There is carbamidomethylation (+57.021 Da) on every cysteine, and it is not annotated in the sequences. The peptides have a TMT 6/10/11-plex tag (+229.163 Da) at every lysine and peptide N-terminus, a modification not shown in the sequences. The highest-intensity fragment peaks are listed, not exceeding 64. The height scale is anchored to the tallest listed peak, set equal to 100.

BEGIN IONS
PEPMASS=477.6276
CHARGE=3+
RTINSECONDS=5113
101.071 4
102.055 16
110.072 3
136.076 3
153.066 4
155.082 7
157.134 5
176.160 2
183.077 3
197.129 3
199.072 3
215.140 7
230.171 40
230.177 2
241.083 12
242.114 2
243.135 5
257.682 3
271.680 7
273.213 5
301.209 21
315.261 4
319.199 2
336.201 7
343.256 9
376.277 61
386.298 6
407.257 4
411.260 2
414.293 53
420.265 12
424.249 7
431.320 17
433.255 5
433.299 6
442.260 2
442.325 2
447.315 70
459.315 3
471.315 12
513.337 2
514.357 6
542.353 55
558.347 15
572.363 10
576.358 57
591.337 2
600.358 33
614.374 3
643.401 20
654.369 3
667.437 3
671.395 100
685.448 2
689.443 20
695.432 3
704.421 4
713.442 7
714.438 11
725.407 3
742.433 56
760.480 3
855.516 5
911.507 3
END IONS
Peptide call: ALQEALEAK, probability 99%
Modifications: only the fixed ones
Calculated monoisotopic mass: 1429.8546 Da
Error: +4.4 ppm
Explained intensity: 74%
Bonds covered: 8 of 8
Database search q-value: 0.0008
Peptide ends: one end was not made by the enzyme
Stretches of unproven order: none
Fragment ions: 376.277 (y1+); 447.315 (y2+); 576.358 (y3+); 689.443 (y4+); 760.480 (y5+); 301.209 (b1+); 414.293 (b2+); 542.353 (b3+); 671.395 (b4+); 742.433 (b5+); 855.516 (b6+); 558.347 (y3-H2O+); 654.369 (b4-NH3+); 725.407 (b5-NH3+); 273.213 (a1+); 386.298 (a2+); 514.357 (a3+); 643.401 (a4+); 714.438 (a5+); 215.140 (internal-LE-CO); 243.135 (internal-LE); 101.071 (Imm-Q); 102.055 (Imm-E); 230.171 (whole tag)

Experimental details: organism=Desulfitobacterium hafniense DCB-2. Experimental condition: strain: DCB-2; material: cells; extract: OFF-Gel peptide fraction; fraction: 02. Proteolytic enzyme: trypsin. MS/MS on Orbitrap Fusion Lumos, fragmentation by HCD.